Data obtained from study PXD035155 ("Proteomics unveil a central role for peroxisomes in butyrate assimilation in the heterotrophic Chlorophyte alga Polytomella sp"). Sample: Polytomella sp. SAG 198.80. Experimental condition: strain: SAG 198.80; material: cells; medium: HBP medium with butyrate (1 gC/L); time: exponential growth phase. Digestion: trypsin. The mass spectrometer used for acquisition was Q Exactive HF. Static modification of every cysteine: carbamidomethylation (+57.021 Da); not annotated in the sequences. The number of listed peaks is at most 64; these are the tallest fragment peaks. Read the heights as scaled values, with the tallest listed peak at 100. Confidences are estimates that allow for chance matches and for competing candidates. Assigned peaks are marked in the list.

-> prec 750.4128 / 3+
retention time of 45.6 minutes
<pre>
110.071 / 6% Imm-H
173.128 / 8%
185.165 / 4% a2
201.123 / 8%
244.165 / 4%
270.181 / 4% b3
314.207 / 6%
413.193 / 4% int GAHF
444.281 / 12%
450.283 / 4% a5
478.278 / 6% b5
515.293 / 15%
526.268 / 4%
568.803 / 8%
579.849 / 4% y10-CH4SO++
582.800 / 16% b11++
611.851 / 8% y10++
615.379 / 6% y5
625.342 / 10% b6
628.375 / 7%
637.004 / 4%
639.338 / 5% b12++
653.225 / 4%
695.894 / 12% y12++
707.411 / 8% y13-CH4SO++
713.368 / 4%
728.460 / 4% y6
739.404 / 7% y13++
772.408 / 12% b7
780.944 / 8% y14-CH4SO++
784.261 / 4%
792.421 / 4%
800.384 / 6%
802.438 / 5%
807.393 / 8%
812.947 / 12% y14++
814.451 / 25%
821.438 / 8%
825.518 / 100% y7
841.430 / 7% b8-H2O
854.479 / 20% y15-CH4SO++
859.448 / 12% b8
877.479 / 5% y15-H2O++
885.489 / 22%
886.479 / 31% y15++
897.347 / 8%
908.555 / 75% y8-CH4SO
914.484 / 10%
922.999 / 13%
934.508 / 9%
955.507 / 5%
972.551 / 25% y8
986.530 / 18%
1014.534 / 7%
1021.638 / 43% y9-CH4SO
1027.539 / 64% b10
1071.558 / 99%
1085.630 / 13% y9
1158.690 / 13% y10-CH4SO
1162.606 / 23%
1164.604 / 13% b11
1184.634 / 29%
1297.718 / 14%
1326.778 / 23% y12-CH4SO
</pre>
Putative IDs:
1) LVGAHFFSPAHIM(+15.99)PLLEVVR - 99%
Chemical formula: C106H165N27O25S
Backbone bonds with an ion: 11 of 19
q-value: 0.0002
Source protein: 3-hydroxyacyl-CoA dehydrogenase (PPAR00522_LOCUS4198, A0A7S0UTE4)
Stretches of unproven order: L1-G3, A4-H5, P9-A10, L16-R20